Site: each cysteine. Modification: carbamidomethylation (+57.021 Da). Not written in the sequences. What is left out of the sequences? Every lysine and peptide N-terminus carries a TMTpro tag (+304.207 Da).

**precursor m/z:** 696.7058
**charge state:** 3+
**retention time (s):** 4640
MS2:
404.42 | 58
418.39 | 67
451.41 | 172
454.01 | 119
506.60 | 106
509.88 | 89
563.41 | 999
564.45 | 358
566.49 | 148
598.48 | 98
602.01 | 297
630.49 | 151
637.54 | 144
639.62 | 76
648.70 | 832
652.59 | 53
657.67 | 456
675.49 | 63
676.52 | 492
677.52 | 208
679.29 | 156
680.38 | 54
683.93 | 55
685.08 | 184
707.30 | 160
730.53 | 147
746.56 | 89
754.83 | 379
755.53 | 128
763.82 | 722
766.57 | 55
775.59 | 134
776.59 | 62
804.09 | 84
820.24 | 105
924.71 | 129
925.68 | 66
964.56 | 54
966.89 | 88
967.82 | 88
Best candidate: VFTNSASSNTVLPYQR (0.90)
Modified residues: only the fixed ones
Chemical formula: C86[13C]7H147N23[15N]2O29
Bonds covered: 7 of 15
Protein's organism: Homo sapiens
Observed mass: 2087.096 Da
Residues whose order the peaks leave open: F2-T3, S5-A6, S7-T10, P13-R16
Annotated peaks: 404.42 = b1+, 563.41 = y4+, 564.45 = y4+ iso1, 648.70 = b10-H2O++, 652.59 = b3+, 657.67 = b10++, 676.52 = y5+, 677.52 = y5+ iso1, 707.30 = b11++, 754.83 = b12-H2O++, 763.82 = b12++, 766.57 = b4+, 775.59 = y6+, 776.59 = y6+ iso1, 924.71 = b6+, 925.68 = b6+ iso1

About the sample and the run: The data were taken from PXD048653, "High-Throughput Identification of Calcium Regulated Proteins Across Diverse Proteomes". The analysed material came from Homo sapiens. Conditions of this sample: strain: HEK293T; material: cell lysate, soluble fraction after heating; treatment: thermal gradient 42-62 °C (PISA). The peptides result from digestion with trypsin. Mass spectrometer: Orbitrap Eclipse. Fragmentation method: CID. MS2 resolution: low (0.5 m/z tolerance).